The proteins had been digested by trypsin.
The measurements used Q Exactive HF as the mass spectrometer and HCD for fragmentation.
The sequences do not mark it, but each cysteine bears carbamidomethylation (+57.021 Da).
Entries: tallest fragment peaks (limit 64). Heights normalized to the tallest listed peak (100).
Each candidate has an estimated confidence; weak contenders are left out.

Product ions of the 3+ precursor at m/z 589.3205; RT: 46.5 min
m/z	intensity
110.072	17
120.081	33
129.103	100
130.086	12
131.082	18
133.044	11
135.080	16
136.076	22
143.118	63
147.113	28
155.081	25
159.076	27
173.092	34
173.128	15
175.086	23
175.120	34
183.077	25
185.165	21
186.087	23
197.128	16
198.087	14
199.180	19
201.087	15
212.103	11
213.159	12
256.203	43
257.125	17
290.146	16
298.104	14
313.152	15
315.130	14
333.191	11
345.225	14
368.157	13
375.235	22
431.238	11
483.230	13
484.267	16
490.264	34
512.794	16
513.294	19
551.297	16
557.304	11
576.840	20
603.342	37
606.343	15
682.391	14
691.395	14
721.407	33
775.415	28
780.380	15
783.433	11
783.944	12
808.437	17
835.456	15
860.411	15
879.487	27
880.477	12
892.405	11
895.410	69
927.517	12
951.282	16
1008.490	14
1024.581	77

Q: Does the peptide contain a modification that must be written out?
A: No, nothing to report.

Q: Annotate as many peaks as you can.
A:
175.12  y1 +R
375.24  y3 +LS
490.26  y4 +D
603.34  y5 +I
927.52  y9
1024.58  y10 +P
512.79  y10++
576.84  y11++ +K
783.43  y15++
201.09  b2 +EA
682.39  y13-NH3++
183.08  b2-H2O
368.16  b4-H2O
173.09  a2
212.10  int PGG
257.13  int AGQ
315.13  int GQE
513.29  y10++ M+1

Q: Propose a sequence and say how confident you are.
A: EAGQEVKPGGPLIDLSR (0.99)